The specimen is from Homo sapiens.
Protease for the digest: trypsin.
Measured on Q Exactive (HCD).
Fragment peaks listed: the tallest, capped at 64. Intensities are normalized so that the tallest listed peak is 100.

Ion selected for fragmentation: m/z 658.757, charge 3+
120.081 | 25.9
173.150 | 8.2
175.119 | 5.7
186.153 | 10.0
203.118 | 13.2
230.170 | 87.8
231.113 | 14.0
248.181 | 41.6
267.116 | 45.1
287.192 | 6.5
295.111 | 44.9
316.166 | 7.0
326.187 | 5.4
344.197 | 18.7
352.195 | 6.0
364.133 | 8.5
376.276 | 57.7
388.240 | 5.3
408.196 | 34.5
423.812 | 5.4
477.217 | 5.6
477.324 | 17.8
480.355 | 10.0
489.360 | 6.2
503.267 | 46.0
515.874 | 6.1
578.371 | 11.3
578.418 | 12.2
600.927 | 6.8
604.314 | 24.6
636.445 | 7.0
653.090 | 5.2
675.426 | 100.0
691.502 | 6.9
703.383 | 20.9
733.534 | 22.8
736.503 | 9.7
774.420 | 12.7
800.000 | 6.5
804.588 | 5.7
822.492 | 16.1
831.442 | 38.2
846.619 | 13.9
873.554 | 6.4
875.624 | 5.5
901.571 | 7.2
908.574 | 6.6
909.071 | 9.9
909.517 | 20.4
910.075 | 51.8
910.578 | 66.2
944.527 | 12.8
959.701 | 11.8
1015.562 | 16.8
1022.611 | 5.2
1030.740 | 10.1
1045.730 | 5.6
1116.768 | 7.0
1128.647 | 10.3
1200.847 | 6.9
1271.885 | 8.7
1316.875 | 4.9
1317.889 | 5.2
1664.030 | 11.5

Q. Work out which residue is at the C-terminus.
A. It is lysine (K).

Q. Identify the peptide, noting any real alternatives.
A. (tmt)-GTDTVAGLALIK(tmt)K(tmt) (very high)

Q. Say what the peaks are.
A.
230.170 → intact tag
376.276 → y1
503.267 → b3
831.442 → b7
604.314 → b4
733.534 → y2
703.383 → b5
1015.562 → b9
846.619 → y3
944.527 → b8
774.420 → b6
959.701 → y4
1128.647 → b10
1030.740 → y5
480.355 → y4²⁺
736.503 → y10²⁺
1271.885 → y8
636.445 → y8²⁺
1200.847 → y7
600.927 → y7²⁺
287.192 → b1
800.000 → b12²⁺
515.874 → y5²⁺
423.812 → y3²⁺
388.240 → b2

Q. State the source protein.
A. Nicotinamide phosphoribosyltransferase (NAMPT, P43490), residues 217 to 229.